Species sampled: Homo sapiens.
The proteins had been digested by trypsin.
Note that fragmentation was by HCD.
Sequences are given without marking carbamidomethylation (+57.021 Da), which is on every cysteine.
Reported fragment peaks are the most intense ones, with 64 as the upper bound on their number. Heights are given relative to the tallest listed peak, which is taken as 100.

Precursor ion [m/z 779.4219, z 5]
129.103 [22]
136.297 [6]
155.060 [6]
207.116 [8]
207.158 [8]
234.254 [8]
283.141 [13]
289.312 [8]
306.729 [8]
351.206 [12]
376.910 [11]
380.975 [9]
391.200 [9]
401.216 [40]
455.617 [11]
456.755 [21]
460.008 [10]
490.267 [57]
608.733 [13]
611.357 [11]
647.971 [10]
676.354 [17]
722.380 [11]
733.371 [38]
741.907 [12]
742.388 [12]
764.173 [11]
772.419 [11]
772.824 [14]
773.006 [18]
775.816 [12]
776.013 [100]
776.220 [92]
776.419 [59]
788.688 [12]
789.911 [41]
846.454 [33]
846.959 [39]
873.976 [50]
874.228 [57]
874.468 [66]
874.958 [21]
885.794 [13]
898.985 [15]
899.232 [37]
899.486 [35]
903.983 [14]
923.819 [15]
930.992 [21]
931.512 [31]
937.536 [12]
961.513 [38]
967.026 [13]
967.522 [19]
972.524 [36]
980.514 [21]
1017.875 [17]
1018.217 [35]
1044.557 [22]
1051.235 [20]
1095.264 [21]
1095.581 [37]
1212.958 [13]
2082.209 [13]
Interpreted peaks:
y(3)	351.206
y(6)	722.380
y(9) 2+	490.267
y(14) 2+	733.371
y(15) 2+	789.911
y(16) 2+	846.454
y(18) 2+	967.026
y(28) 3+	1017.875
b(4)	401.216
b(6)	611.357
b(7)	742.388
b(9) 2+	456.755
b(17) 2+	930.992
b(18) 2+	980.514
b(19) 2+	1044.557
y(1)-H2O	129.103
y(9)-H2O	961.513
b(3)-NH3	283.141
p-NH3 5+	775.816
p-NH3 5+ M+1	776.013
p-NH3 5+ M+2	776.220
p-NH3 5+ M+3	776.419
y(16) 2+ M+1	846.959
y(18) 2+ M+1	967.522
y(28) 3+ M+1	1018.217
Hits:
1. NGKTPLMVAVLNNHEELVQLLLDKGADASVKNEFGK at M+1 (0.90)
Molecular formula: C171H283N47O54S | Monoisotopic mass: 3891.0564 Da | Explained intensity: 52% | Protein match: Fibronectin type 3 and ankyrin repeat domains protein 1 (FANK1, Q8TC84) | Location: 277-312 | Organism: Homo sapiens | Order not fixed by the main ion series: N1-T4, P5-L6, V10-L17, D23-D27, A28-V30, K31-E33, F34-K36